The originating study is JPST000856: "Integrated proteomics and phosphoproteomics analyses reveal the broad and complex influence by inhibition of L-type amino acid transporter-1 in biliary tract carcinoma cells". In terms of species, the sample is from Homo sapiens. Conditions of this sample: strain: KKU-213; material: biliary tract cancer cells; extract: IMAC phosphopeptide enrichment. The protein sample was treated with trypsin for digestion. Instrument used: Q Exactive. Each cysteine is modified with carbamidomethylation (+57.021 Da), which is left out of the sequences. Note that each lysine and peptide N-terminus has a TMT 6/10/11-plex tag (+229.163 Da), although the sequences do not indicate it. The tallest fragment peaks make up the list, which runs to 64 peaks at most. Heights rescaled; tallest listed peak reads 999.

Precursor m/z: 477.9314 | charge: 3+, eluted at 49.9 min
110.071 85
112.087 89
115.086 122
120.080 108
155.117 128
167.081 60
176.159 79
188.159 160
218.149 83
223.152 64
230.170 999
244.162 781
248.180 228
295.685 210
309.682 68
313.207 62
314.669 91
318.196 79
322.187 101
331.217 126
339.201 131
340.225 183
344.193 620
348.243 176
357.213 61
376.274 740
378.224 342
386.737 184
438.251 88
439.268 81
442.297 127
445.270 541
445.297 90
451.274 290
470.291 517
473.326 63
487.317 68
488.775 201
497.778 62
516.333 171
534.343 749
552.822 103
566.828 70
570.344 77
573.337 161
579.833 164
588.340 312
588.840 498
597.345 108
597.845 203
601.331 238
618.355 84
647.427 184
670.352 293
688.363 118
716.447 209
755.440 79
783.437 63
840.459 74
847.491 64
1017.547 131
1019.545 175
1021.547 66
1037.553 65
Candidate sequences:
  TRMS[Phospho]LGTK, probability 99%
Calculated mass: 1430.7722 Da
Backbone bonds with an ion: 6 of 7
From protein: 182 kDa tankyrase-1-binding protein (TNKS1BP1, Q9C0C2)
Residues: 1634-1641
Protein's organism: Homo sapiens
Measured neutral mass: 1430.772 Da
Residues whose order the peaks leave open: G6-T7
Annotation:
110.071 85 n/a
112.087 89 immonium R-NH3
115.086 122 n/a
120.080 108 n/a
155.117 128 n/a
167.081 60 n/a
176.159 79 n/a
188.159 160 n/a
218.149 83 n/a
223.152 64 n/a
230.170 999 whole tag
244.162 781 b2(2+)
248.180 228 n/a
295.685 210 n/a
309.682 68 b3(2+)
313.207 62 n/a
314.669 91 n/a
318.196 79 n/a
322.187 101 n/a
331.217 126 b1
339.201 131 n/a
340.225 183 n/a
344.193 620 b4-H3PO4(2+)
348.243 176 n/a
357.213 61 n/a
376.274 740 y1
378.224 342 n/a
386.737 184 n/a
438.251 88 n/a
439.268 81 n/a
442.297 127 n/a
445.270 541 p-H3PO4(3+)
445.297 90 n/a
451.274 290 n/a
470.291 517 b2-NH3
473.326 63 n/a
487.317 68 b2
488.775 201 n/a
497.778 62 n/a
516.333 171 y3-H2O
534.343 749 y3
552.822 103 n/a
566.828 70 n/a
570.344 77 n/a
573.337 161 n/a
579.833 164 n/a
588.340 312 n/a
588.840 498 n/a
597.345 108 n/a
597.845 203 n/a
601.331 238 b3-NH3
618.355 84 b3
647.427 184 y4
670.352 293 n/a
688.363 118 n/a
716.447 209 y5-H3PO4
755.440 79 n/a
783.437 63 n/a
840.459 74 n/a
847.491 64 y6-H3PO4
1017.547 131 n/a
1019.545 175 n/a
1021.547 66 n/a
1037.553 65 n/a